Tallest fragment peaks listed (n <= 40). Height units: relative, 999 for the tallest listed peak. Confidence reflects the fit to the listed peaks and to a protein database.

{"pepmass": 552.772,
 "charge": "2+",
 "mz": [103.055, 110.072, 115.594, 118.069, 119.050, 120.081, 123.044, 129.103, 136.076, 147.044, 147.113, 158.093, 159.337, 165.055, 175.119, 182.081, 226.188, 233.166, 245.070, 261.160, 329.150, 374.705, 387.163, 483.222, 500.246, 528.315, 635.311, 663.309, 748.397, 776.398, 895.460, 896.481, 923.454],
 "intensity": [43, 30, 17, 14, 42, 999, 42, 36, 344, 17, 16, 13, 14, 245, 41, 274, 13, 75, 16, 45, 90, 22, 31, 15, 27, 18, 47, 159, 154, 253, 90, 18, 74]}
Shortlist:
#1 DDRLYLFY	confident, 98%
Modifications: none
Formula: C53H73N11O15
Monoisotopic mass: 1103.5288 Da
Protein's organism: Bacillus subtilis
Measured neutral mass: 1103.529 Da
Termini: one end was not made by the enzyme
Order not shown by the fragments: D1-R3
Peak labels: {"y1": 182.081, "y2": 329.150, "b3": 387.163, "b4": 500.246, "b5": 663.309, "b6": 776.398, "b7": 923.454, "b4-NH3": 483.222, "a5": 635.311, "a6": 748.397, "LF-CO internal": 233.166, "LF internal": 261.160, "imm F": 120.081, "imm Y": 136.076}

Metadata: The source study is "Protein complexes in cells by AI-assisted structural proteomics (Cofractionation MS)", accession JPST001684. Sampled organism(s): Bacillus subtilis subsp. subtilis str. 168. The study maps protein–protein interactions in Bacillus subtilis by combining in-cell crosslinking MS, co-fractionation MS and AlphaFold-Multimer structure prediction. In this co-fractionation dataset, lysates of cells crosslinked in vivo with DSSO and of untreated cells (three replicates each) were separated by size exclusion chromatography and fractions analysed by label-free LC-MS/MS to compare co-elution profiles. Sample details: strain: 168. The peptides result from digestion with trypsin. Spectra were acquired on Q Exactive.